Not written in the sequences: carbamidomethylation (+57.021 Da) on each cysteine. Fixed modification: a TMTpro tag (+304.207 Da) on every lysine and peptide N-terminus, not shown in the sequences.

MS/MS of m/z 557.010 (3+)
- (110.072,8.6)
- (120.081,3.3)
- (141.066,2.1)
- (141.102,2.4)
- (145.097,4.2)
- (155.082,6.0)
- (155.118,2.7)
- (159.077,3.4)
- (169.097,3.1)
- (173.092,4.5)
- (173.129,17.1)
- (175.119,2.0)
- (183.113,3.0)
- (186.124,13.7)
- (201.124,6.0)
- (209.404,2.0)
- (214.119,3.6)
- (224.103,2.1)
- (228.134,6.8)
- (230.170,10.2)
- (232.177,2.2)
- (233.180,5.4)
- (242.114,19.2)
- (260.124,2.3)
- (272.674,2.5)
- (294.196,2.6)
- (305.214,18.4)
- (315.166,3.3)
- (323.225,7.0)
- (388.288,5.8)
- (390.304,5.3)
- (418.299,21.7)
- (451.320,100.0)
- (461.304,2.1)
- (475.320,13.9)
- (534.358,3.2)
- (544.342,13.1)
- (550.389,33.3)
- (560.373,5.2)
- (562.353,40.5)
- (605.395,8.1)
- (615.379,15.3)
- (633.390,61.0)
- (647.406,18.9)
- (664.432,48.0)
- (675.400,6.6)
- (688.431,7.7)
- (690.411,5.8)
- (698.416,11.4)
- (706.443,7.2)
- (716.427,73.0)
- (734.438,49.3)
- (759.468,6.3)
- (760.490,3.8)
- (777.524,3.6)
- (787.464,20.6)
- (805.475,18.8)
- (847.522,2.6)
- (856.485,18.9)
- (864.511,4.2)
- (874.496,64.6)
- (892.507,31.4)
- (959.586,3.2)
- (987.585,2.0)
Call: LGSATASINVK
Certainty: very strong
Alternatives: none close
Modifications: only the fixed ones
Calculated mass: 1668.0067 Da
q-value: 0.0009
Species: Homo sapiens
Neutral mass: 1668.008 Da
Order not fixed by the main ion series: none
What each peak is: 451.320: y1 | 716.427: b5-H2O | 874.496: b7-H2O | 633.390: b4 | 734.438: b5 | 664.432: y3 | 562.353: b3 | 550.389: y2 | 892.507: b7 | 418.299: b1 | 787.464: b6-H2O | 242.114: int(SAT-H2O) | 647.406: y3-NH3 | 805.475: b6 | 305.214: tag ion | 173.129: int(SI-CO) | 615.379: b4-H2O | 475.320: b2 | 186.124: int(NV-CO) | 544.342: b3-H2O | 605.395: a4 | 706.443: a5 | 228.134: int(IN) | 155.082: int(AT-H2O) | 201.124: int(SI) | 390.304: a1 | 173.092: int(AT) | 145.097: int(AT-CO) | 864.511: a7 | 760.490: y4-NH3 | 214.119: int(NV) | 777.524: y4 | 159.077: int(SA) | 315.166: int(SIN) | 534.358: a3 | 183.113: int(SI-H2O) | 847.522: y5-NH3 | 260.124: int(SAT) | 141.066: int(SA-H2O) | 987.585: b8-H2O

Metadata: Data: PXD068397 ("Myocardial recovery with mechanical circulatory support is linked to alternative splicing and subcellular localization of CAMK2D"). The sample was obtained from Homo sapiens. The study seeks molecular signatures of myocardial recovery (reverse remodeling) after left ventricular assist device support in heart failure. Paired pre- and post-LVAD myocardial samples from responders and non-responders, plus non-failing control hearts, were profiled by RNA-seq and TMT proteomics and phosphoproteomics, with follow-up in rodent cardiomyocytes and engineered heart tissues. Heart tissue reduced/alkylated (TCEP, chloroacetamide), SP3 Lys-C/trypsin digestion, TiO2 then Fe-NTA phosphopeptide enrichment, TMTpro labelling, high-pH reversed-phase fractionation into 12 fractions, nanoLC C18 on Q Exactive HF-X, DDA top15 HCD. Protein digestion was performed with trypsin. For these measurements the instrument was Q Exactive HF-X. Fragment m/z values are singly charged equivalents where a charge could be assigned, and as recorded otherwise.